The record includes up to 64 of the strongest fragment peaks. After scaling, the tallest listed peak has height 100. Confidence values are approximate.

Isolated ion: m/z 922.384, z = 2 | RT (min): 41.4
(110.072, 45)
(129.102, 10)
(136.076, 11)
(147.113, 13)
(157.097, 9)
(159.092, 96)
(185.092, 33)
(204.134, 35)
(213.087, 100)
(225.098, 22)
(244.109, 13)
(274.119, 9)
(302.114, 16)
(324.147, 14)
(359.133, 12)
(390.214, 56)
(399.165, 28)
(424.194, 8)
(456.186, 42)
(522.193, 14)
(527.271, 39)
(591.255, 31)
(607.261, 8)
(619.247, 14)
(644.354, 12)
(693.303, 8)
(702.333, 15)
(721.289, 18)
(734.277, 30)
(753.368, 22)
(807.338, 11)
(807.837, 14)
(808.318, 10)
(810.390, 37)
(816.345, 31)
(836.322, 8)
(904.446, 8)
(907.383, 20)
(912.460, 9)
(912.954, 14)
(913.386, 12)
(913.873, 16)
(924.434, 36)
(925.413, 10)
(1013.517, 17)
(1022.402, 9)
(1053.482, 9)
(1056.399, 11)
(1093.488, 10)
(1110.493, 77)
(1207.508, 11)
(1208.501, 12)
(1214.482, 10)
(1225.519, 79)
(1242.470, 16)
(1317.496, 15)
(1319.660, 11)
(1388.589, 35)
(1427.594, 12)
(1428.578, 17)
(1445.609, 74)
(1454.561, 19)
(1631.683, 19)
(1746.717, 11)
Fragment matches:
213.087  b2
159.092  Imm-W
1225.519  y11
1110.493  y10
1445.609  y13
390.214  y3
110.072  Imm-H
456.186  b4
527.271  y4
810.390  y7
924.434  y8
1388.589  y12
204.134  y2
185.092  a2
591.255  a5
816.345  y14++
734.277  b6
399.165  b3
753.368  y6
1631.683  y14
1454.561  b13
1428.578  y13-NH3
913.873  prec-NH3++
302.114  int(DW)
1317.496  b12
807.837  y14-NH3++
619.247  b5
324.147  int(HW)
147.113  y1
244.109  int(WG)
359.133  int(DWG)
1427.594  y13-H2O
913.386  prec-H2O++
1208.501  y11-NH3
1746.717  y15
136.076  Imm-Y
807.338  y14-H2O++
1207.508  y11-H2O
129.102  y1-H2O
274.119  int(DW-CO)
1053.482  y9
607.261  int(PEHWG)
Peptide: PDWGYDGENGPEHWGK (confident, 99%)
Modifications: none
Molecular formula: C83H106N22O27
Monoisotopic mass: 1842.7598 Da
Explained intensity: 82%
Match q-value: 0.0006
Neutral mass: 1842.753 Da

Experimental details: Sampled organism(s): Bos taurus. Conditions of this sample: strain: Holstein; material: rumen epithelium. Proteins were cut into peptides with trypsin. Spectra from Q Exactive HF, fragmentation method HCD.